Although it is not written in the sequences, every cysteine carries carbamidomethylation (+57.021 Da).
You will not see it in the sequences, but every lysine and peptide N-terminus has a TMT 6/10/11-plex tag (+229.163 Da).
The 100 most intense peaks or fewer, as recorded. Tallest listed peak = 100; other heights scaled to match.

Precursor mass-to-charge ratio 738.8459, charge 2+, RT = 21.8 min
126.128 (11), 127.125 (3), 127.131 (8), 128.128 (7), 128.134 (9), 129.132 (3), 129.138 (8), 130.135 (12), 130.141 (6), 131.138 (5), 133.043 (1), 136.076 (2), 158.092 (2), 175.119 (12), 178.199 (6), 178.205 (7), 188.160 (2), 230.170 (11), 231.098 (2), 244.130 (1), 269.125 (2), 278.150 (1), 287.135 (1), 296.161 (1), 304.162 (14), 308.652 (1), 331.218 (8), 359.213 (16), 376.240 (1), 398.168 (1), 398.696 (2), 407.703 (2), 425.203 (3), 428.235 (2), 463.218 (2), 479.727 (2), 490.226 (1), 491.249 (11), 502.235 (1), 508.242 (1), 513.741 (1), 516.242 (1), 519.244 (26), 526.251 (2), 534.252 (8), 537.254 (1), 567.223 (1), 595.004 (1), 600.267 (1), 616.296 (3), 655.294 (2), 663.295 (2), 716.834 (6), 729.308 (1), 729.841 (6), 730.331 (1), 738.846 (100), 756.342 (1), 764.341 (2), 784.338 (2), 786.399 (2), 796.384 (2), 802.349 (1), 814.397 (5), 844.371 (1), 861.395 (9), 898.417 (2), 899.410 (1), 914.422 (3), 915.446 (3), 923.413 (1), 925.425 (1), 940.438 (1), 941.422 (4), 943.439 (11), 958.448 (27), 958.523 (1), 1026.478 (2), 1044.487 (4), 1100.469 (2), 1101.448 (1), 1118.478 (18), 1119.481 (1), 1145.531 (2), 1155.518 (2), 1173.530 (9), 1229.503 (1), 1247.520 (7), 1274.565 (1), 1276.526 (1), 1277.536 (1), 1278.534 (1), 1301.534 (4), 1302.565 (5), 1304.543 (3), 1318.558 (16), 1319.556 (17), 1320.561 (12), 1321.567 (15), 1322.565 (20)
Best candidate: ECPPTETEER
Probability correct: 0.99
Modifications: only the fixed ones; Monoisotopic mass: 1475.6765 Da; Precursor mass error: +0.5 ppm; Explained intensity: 73%; Backbone bonds with an ion: 9 of 9; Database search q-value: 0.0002; Organism: Mus musculus; Stretches of unproven order: none
Identified fragments: {"175.119": "y1", "304.162": "y2", "534.252": "y4", "663.295": "y5", "764.341": "y6", "861.395": "y7", "958.448": "y8", "479.727": "y8 2+", "1118.478": "y9", "359.213": "b1", "519.244": "b2", "616.296": "b3", "814.397": "b5", "943.439": "b6", "1044.487": "b7", "1173.530": "b8", "1302.565": "b9", "158.092": "y1-NH3", "287.135": "y2-NH3", "516.242": "y4-H2O", "844.371": "y7-NH3", "940.438": "y8-H2O", "941.422": "y8-NH3", "1100.469": "y9-H2O", "1101.448": "y9-NH3", "796.384": "b5-H2O", "925.425": "b6-H2O", "1026.478": "b7-H2O", "1155.518": "b8-H2O", "331.218": "a1", "491.249": "a2", "786.399": "a5", "915.446": "a6", "1145.531": "a8", "729.841": "precursor-H2O 2+", "730.331": "precursor-NH3 2+", "738.846": "precursor 2+", "231.098": "int TE", "278.150": "int PPT-H2O", "296.161": "int PPT", "425.203": "int PPTE", "526.251": "int PPTET", "655.294": "int PPTETE", "133.043": "imm. C(cam)", "230.170": "whole tag", "126.128": "reporter", "127.125": "reporter", "127.131": "reporter", "128.128": "reporter", "128.134": "reporter", "129.132": "reporter", "129.138": "reporter", "130.135": "reporter", "130.141": "reporter", "131.138": "reporter", "1119.481": "y9 isotope"}

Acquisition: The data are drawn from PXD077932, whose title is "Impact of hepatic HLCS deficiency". Species of origin: Mus musculus. Conditions of this sample: run type: fraction series; material: liver; genotype: Hlcs floxed; time: 24 h fasted; tmt mix: eGFP-injected control and iCre-injected Hlcs liver knockout; fraction: 4. The sample was digested using trypsin. Which instrument and fragmentation? Orbitrap Fusion Lumos and HCD.